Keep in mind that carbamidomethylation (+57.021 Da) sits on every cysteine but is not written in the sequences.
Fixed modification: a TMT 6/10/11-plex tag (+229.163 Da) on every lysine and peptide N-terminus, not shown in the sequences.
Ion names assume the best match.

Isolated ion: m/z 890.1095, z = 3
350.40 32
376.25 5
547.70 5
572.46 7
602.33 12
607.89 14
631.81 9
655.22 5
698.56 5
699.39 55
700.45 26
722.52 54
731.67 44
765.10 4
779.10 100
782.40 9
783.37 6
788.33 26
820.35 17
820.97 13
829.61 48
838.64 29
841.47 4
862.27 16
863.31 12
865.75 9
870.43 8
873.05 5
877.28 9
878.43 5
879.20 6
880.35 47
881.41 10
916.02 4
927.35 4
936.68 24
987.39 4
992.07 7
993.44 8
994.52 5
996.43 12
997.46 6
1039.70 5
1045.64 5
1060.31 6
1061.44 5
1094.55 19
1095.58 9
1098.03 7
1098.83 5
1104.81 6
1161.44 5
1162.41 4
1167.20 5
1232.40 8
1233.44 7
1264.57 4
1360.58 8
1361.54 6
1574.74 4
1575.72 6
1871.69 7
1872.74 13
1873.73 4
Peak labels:
  779.10 b11-H2O^2+
  699.39 y4
  722.52 b10-H2O^2+
  829.61 b12-H2O^2+ or y13-H3PO4^2+
  880.35 y5
  731.67 b10^2+
  350.40 y4^2+
  838.64 b12^2+
  700.45 y4 isotope
  788.33 b11^2+
  936.68 b14-H3PO4^2+
  1094.55 y7
  862.27 y5-H2O
  602.33 y3
  996.43 y7-H3PO4
  881.41 y5 isotope
  782.40 y5-H3PO4
  1095.58 y7 isotope
  1232.40 b8
  993.44 y6
  1360.58 b9
  1098.03 b17-H3PO4^2+
  1233.44 b8 isotope
  1361.54 b9 isotope
  1060.31 b6
  997.46 y7-H3PO4 isotope
  994.52 y6 isotope
  376.25 y1
  1061.44 b6 isotope
  1161.44 b7
  547.70 y7^2+
  655.22 b3
  1574.74 b11
  1162.41 b7 isotope
Assignment: YFDEEFTAQTITIT[Phospho]PPEK
Chance of being right: 99%
Modifications: phosphorylation on T14; Theoretical neutral mass: 2667.3127 Da; Explained intensity: 76%; Bond coverage: 12 of 17; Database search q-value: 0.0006; Protein match: RAC-gamma serine/threonine-protein kinase (AKT3, Q9Y243); Residues: 434-451; Neutral mass: 2667.307 Da; Order not fixed by the main ion series: Y1-D3, E4-F6, P16-E17

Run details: The biological material was derived from Homo sapiens. Sample conditions: strain: HEK293T; material: cells; extract: phosphopeptide enrichment (Fe-NTA); fraction: 6. Proteins were proteolysed with trypsin. The measurements used Orbitrap Fusion Lumos as the mass spectrometer and CID for fragmentation. The fragment scans are low resolution (about ±0.5 m/z).